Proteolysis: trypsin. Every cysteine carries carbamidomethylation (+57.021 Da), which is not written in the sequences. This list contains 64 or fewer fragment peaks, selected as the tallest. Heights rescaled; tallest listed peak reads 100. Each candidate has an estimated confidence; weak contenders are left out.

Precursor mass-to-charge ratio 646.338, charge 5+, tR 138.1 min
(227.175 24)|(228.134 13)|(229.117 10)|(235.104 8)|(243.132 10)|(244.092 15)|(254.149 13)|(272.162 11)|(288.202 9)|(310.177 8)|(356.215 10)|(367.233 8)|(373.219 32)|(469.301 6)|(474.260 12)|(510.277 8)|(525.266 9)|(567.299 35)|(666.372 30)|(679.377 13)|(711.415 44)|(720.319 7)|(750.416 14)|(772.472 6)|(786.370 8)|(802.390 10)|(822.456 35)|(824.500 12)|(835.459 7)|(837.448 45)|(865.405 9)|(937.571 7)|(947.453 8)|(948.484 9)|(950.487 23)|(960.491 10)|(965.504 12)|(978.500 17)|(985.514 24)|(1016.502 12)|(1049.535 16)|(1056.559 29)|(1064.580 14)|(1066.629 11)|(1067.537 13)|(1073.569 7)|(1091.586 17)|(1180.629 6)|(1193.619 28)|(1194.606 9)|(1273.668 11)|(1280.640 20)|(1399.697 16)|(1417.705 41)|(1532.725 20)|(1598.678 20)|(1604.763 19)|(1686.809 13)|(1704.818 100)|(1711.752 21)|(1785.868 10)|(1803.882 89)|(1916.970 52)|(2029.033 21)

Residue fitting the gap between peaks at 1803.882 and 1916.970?
Between the peaks lies a gap of 113.088, matching leucine or isoleucine (L/I), for which the residue mass is 113.084.

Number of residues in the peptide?
Number of residues: 30.

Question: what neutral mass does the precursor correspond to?
It is 3226.654 Da, since (m/z − 1.00728) × 5 gives that value.

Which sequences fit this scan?
  ALSLVDQQETLLLVTADHSHAYGVVGHPTR 0.99

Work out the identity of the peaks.
internal-LL at 227.175 | internal-DQ at 244.092 | b3-H2O at 254.149 | b3 at 272.162 | b4-H2O at 367.233 | y3 at 373.219 | y4 at 510.277 | y5 at 567.299 | y6 at 666.372 | y15++ at 802.390 | y8 at 822.456 | b8-H2O at 837.448 | y26+++ at 948.484 | y9 at 985.514 | y10 at 1056.559 | b10-H2O at 1067.537 | b11-H2O at 1180.629 | y11 at 1193.619 | b22-H2O++ at 1194.606 | y12 at 1280.640 | y13-H2O at 1399.697 | y13 at 1417.705 | y14 at 1532.725 | y16-H2O at 1686.809 | y16 at 1704.818 | y17-H2O at 1785.868 | y17 at 1803.882 | y18 at 1916.970

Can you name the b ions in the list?
b3.